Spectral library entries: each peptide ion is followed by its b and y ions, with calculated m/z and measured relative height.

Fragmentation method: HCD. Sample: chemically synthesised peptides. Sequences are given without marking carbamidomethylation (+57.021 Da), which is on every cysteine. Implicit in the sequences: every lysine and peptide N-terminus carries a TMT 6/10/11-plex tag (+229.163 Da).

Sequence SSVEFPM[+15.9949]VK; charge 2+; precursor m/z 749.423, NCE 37
- 317.202: 21.0 b1
- 360.220: 1.0 y4(2+)
- 376.276: 40.0 y1
- 404.234: 34.0 b2
- 503.303: 29.0 b3
- 632.345: 100.0 b4
- 719.432: 11.0 y4
- 779.414: 59.0 b5
- 866.501: 3.0 y5
- 876.466: 6.0 b6
- 995.543: 2.0 y6
- 1023.502: 2.0 b7
- 1122.570: 1.0 b8

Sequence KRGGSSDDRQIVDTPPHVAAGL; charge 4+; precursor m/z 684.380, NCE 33
- 132.102: 2.0 y1
- 189.123: 3.0 y2
- 260.160: 3.0 y3
- 331.198: 2.0 y4
- 372.268: 1.0 b2(2+)
- 430.266: 2.0 y5
- 473.269: 3.0 b9(3+)
- 515.955: 1.0 b10(3+)
- 567.325: 2.0 y6
- 573.835: 24.0 b7(2+)
- 586.672: 2.0 b12(3+)
- 595.332: 3.0 y12(2+)
- 625.015: 38.0 b13(3+)
- 631.349: 4.0 b8(2+)
- 658.697: 100.0 b14(3+)
- 659.362: 35.0 y13(2+)
- 664.378: 2.0 y7
- 691.048: 6.0 b15(3+)
- 709.399: 2.0 b9(2+)
- 723.399: 8.0 b16(3+)
- 761.430: 3.0 y8
- 769.085: 18.0 b17(3+)
- 773.429: 2.0 b10(2+)
- 794.926: 3.0 y15(2+)
- 862.478: 3.0 y9

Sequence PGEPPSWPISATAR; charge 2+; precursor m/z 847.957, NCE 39
- 175.119: 48.0 y1
- 246.156: 6.0 y2
- 347.204: 3.0 y3
- 358.208: 2.0 y7(2+)
- 384.244: 29.0 b2
- 418.241: 5.0 y4
- 505.273: 9.0 y5
- 513.287: 100.0 b3
- 591.817: 5.0 y11(2+)
- 610.340: 13.0 b4
- 618.357: 2.0 y6
- 715.410: 33.0 y7
- 794.425: 17.0 b6
- 901.489: 7.0 y8
- 980.504: 19.0 b7
- 988.521: 6.0 y9
- 1085.574: 13.0 y10
- 1182.627: 72.0 y11
- 1190.641: 3.0 b9
- 1520.795: 4.0 b13

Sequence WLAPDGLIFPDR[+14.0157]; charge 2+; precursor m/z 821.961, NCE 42
- 189.135: 99.0 y1
- 304.162: 2.0 y2
- 401.214: 17.0 y3
- 416.250: 100.0 b1
- 522.280: 2.0 y9(2+)
- 529.334: 53.0 b2
- 548.283: 8.0 y4
- 600.371: 39.0 b3
- 661.367: 4.0 y5
- 774.451: 1.0 y6
- 812.450: 7.0 b5
- 831.472: 35.0 y7
- 869.472: 15.0 b6
- 946.499: 2.0 y8
- 982.556: 13.0 b7
- 1043.552: 8.0 y9
- 1095.640: 2.0 b8
- 1114.589: 5.0 y10
- 1227.673: 4.0 y11

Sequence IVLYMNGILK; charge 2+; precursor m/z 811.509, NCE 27
- 343.254: 100.0 b1
- 376.276: 76.0 y1
- 442.323: 82.0 b2
- 489.360: 54.0 y2
- 555.407: 91.0 b3
- 659.465: 59.0 y4
- 718.470: 70.0 b4
- 773.508: 34.0 y5
- 849.511: 34.0 b5
- 904.549: 55.0 y6
- 963.553: 27.0 b6
- 1020.575: 17.0 b7
- 1067.612: 69.0 y7
- 1180.696: 57.0 y8
- 1246.743: 27.0 b9
- 1279.765: 56.0 y9

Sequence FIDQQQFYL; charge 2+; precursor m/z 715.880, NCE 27
- 132.102: 1.4 y1
- 295.165: 86.1 y2
- 377.239: 4.2 b1
- 442.234: 11.1 y3
- 490.323: 29.2 b2
- 570.292: 2.8 y4
- 605.350: 36.1 b3
- 733.408: 52.7 b4
- 861.467: 54.1 b5
- 989.525: 100.0 b6
- 1136.594: 90.2 b7
- 1299.657: 2.8 b8

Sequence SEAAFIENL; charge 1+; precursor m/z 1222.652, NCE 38
- 317.202: 15.0 b1
- 446.245: 55.0 b2
- 517.282: 68.0 b3
- 588.319: 100.0 b4
- 735.387: 57.0 b5
- 848.472: 12.0 b6
- 977.514: 7.0 b7
- 1091.557: 1.0 b8

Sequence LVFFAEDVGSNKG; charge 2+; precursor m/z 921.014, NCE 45
- 343.254: 100.0 b1
- 433.297: 9.0 y2
- 442.323: 56.0 b2
- 547.340: 8.0 y3
- 589.391: 29.0 b3
- 634.372: 5.0 y4
- 691.394: 10.0 y5
- 736.460: 10.0 b4
- 790.462: 6.0 y6
- 807.497: 4.0 b5
- 905.489: 3.0 y7
- 936.539: 3.0 b6
- 1051.566: 7.0 b7

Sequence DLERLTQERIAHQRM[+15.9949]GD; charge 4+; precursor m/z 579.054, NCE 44
- 134.045: 15.0 y1
- 191.066: 10.0 y2
- 345.197: 100.0 b1
- 372.216: 37.0 b4(2+)
- 428.758: 5.0 b5(2+)
- 457.591: 29.0 b9(3+)
- 458.281: 58.0 b2
- 479.282: 15.0 b6(2+)
- 495.286: 7.0 b10(3+)
- 518.965: 13.0 b11(3+)
- 543.311: 21.0 b7(2+)
- 564.651: 40.0 b12(3+)
- 587.324: 44.0 b3
- 607.337: 57.0 b13(3+)
- 607.833: 34.0 b8(2+)
- 685.883: 6.0 b9(2+)
- 727.390: 7.0 b16(3+)
- 777.944: 8.0 b11(2+)
- 846.473: 5.0 b12(2+)